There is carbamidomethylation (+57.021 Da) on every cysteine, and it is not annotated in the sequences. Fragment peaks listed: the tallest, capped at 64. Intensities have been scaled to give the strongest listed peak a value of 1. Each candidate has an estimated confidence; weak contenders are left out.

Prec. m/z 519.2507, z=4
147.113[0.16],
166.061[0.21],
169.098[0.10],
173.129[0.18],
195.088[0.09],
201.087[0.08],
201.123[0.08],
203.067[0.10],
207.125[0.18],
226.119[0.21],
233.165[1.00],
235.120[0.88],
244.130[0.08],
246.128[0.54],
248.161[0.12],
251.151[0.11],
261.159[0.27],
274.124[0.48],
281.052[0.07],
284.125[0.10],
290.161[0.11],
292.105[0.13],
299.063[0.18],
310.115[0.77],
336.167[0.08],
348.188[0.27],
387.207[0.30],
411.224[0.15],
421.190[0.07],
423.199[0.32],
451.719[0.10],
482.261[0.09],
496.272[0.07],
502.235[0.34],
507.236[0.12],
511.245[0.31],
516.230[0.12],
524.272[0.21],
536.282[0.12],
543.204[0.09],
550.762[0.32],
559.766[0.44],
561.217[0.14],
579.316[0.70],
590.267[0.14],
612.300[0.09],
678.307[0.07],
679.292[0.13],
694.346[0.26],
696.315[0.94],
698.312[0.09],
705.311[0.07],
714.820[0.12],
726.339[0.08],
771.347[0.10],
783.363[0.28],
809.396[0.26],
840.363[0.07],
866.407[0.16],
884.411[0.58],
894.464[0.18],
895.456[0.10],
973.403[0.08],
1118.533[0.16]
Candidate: FICLIHGDPHTGNTYSNK
Est. probability: 99%
Mass error: -0.1 ppm
Matched intensity: 42%
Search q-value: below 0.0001
Measured neutral mass: 2072.974 Da
Order not shown by the fragments: F1-I2, L4-D8, P9-H10, S16-N17
What each peak is:
- 147.113: y1
- 348.188: y3
- 511.245: y4
- 612.300: y5
- 726.339: y6
- 783.363: y7
- 884.411: y8
- 1118.533: y10
- 559.766: y10^2
- 261.159: b2
- 421.190: b3
- 244.130: y2-NH3
- 866.407: y8-H2O
- 502.235: y9-H2O^2
- 550.762: y10-H2O^2
- 705.311: y13-H2O^2
- 233.165: a2
- 310.115: HGD internal
- 336.167: PHT internal
- 387.207: ICL internal
- 423.199: IHGD internal
Probable second peptide in the scan: SDAESAVSIDPAYTK (3+, m/z 518.58): b2 203.067, y2 248.161, y3 411.224, y4 482.261, b6 561.217, y5 579.316

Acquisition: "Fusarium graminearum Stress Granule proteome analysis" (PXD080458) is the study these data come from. Sample source (organism): Fusarium graminearum. The sample: extract: stress granule-enriched fraction. Protease used: trypsin. Instrument = Q Exactive.